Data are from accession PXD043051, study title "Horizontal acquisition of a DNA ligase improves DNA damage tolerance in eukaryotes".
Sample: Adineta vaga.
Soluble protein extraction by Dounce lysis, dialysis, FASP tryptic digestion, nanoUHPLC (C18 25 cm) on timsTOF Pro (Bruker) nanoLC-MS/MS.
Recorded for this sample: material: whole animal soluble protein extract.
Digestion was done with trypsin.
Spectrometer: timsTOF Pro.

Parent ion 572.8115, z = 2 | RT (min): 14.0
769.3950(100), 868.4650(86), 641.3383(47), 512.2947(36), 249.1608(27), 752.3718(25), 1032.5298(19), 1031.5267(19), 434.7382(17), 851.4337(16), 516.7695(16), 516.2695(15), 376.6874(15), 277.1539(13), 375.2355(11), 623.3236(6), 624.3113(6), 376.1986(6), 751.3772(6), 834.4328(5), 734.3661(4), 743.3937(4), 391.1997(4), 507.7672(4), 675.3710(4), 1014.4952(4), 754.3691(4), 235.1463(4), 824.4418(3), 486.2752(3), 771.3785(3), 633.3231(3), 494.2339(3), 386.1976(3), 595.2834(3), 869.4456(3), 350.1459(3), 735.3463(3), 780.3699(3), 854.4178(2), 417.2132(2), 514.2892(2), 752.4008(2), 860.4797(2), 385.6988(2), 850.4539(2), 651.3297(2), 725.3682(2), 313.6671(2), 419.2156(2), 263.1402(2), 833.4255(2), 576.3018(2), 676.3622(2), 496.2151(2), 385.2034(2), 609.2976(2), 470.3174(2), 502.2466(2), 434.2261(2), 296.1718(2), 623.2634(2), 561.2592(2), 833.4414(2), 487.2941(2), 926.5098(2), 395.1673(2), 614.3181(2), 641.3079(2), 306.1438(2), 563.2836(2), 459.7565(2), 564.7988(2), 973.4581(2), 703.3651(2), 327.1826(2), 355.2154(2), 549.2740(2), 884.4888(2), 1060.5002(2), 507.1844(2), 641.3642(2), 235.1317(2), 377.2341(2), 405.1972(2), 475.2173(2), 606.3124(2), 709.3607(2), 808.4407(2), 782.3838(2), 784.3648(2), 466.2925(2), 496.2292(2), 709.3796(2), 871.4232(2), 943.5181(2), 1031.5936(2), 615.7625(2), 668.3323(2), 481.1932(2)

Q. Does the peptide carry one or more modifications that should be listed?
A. No modifications to list.

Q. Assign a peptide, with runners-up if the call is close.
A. LYVQEHTVR (confidence 0.99)

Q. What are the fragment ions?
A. 235.1463 is YV-CO internal, 249.1608 is a2, 263.1402 is YV internal, 277.1539 is b2, 375.2355 is y3, 376.1986 is y6-H2O 2+, 376.6874 is b6-H2O 2+, 385.2034 is y6 2+, 385.6988 is b6 2+, 391.1997 is YVQ internal, 395.1673 is QEH internal, 434.7382 is y7 2+, 486.2752 is b4-H2O, 494.2339 is VQEH internal, 496.2151 is QEHT internal, 512.2947 is y4, 516.2695 is y8 2+, 516.7695 is y8 2+ 13C, 623.3236 is y5-H2O, 624.3113 is y5-NH3, 633.3231 is b5, 641.3383 is y5, 751.3772 is y6-H2O, 752.3718 is b6-H2O, 769.3950 is y6, 850.4539 is y7-H2O, 851.4337 is y7-NH3, 854.4178 is b7-NH3, 868.4650 is y7, 871.4232 is b7, 1014.4952 is y8-NH3, 1031.5267 is y8, 1032.5298 is y8 13C

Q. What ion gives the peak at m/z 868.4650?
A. m/z 868.4650 = y7; the last 7 residues (VQEHTVR), charge 1+.

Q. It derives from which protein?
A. Acetyl-CoA carboxylase (EDS130_LOCUS11305, A0A813NZW9, Adineta ricciae), residues 1204 to 1212.

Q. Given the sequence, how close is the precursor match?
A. +4.2 ppm, based on a calculated m/z of 572.8091.

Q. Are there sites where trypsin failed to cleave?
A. No site was missed.